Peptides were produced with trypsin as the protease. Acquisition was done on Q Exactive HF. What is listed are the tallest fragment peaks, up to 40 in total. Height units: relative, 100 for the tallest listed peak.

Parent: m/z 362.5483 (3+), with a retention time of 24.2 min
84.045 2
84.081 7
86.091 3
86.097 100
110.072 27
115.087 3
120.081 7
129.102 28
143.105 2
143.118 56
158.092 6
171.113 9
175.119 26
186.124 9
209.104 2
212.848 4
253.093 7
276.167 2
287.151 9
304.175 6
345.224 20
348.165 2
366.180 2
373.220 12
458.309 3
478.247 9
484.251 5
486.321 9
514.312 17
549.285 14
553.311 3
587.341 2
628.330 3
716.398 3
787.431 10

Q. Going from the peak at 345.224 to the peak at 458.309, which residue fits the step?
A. Peak-to-peak difference 113.085; matches leucine or isoleucine (L/I), residue mass 113.084.

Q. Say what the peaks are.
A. 175.119 y1; 345.224 y3; 458.309 y4; 716.398 y6; 787.431 y7; 171.113 b2; 628.330 b6; 158.092 y1-NH3; 143.118 a2; 186.124 internal-GK; 84.045 imm. E-H2O; 84.081 imm. K-NH3; 86.097 imm. L/I

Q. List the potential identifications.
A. LGKAEELGLR
Estimated probability: 0.99